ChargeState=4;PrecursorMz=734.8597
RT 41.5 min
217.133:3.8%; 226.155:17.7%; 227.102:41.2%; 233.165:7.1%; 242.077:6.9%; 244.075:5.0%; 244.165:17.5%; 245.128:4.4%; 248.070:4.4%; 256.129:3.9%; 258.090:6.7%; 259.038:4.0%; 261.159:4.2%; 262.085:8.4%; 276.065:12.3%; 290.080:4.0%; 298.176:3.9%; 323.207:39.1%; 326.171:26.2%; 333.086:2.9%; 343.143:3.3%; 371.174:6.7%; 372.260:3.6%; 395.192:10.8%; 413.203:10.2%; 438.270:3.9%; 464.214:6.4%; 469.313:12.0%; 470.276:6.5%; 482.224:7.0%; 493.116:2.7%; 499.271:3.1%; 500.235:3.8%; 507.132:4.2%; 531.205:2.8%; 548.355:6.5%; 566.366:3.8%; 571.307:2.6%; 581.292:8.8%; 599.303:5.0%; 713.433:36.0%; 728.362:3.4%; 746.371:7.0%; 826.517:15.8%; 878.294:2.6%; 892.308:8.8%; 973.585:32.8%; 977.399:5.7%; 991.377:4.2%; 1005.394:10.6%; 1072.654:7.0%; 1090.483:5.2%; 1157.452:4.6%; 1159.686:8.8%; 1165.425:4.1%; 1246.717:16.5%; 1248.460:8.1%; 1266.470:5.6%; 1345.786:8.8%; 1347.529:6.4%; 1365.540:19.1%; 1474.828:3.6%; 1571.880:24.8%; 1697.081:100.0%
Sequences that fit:
#1 DC[Carbamidomethyl]GC[Carbamidomethyl]KPC[Propionamide]IC[Carbamidomethyl]TVPEVSSVFIFPPKPK | 75%
#2 none of these | 25%
Measured neutral mass: 2935.410 Da
Assigned peaks:
- 217.133: internal FP-28
- 226.155: y2-18
- 227.102: internal PE
- 233.165: internal FI-28
- 244.075: internal C[Carbamidomethyl]T-18
- 244.165: y2
- 245.128: internal FP
- 248.070: a2
- 261.159: internal FI
- 262.085: internal C[Carbamidomethyl]T
- 276.065: b2
- 298.176: internal TVP
- 323.207: internal PPK
- 326.171: internal VPE
- 333.086: b3
- 372.260: y3
- 413.203: internal PEVS
- 469.313: y4
- 470.276: internal FPPK
- 493.116: b4
- 500.235: internal PEVSS
- 566.366: y5
- 599.303: internal PEVSSV
- 713.433: y6
- 826.517: y7
- 892.308: b7
- 973.585: y8
- 977.399: a8
- 1005.394: b8
- 1072.654: y9
- 1159.686: y10
- 1165.425: b9
- 1246.717: y11
- 1248.460: b10-18
- 1266.470: b10
- 1345.786: y12
- 1347.529: b11-18
- 1365.540: b11
- 1474.828: y13
- 1571.880: y14

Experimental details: Digest: trypsin. Analysis was carried out on Q Exactive.